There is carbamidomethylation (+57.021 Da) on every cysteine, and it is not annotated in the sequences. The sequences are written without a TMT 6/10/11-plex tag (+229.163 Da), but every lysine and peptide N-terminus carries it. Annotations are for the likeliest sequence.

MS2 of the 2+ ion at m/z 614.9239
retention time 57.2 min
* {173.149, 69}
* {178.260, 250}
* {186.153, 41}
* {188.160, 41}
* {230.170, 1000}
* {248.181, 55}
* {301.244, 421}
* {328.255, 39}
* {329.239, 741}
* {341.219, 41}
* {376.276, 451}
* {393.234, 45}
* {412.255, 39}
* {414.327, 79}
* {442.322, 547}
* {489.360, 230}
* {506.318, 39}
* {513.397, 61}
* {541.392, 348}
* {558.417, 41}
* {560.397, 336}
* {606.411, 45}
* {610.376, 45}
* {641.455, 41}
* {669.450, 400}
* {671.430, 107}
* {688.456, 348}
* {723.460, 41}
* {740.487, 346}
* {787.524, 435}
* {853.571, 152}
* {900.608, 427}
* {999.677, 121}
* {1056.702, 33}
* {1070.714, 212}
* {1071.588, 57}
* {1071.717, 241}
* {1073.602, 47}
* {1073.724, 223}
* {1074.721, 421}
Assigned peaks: 230.170: tag ion, 329.239: b1, 442.322: b2, 376.276: y1, 787.524: y5, 900.608: y6, 301.244: a1, 669.450: b4, 541.392: b3, 688.456: y4, 740.487: b5, 560.397: y3, 489.360: y2, 853.571: b6, 671.430: y4-NH3, 414.327: a2, 513.397: a3, 606.411: p-NH3++, 641.455: a4, 341.219: internal LVQ, 723.460: b5-NH3, 412.255: internal LVQA
Proposed peptide: VLVQAIK
Match probability: 0.65
Alternative assignments: VIVQALK, 0.30
These differ only by I and L, which have the same mass.
Precursor neutral mass: 1227.833 Da

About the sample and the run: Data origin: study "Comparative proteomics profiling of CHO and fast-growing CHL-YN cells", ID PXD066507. Sample organism: Cricetulus griseus. The study compares the proteomes of antibody-producing Chinese hamster lung (CHL-YN) cells, antibody-producing CHO-K1 cells and Chinese hamster lung tissue. The aim is to find which features of the fast-growing CHL-YN host come from the tissue and which are unique to the cell line. Biological triplicates of each group were TMT10plex-labelled, pooled and fractionated into 24 fractions, so each run holds all groups. Sample conditions: tmt channels: CHO-K1-IgG cells, CHL-YN-IgG cells, lung tissue (triplicates); fraction: 23. The proteins underwent trypsin digestion. The instrument in this experiment was Orbitrap Fusion Lumos; ions were fragmented by HCD.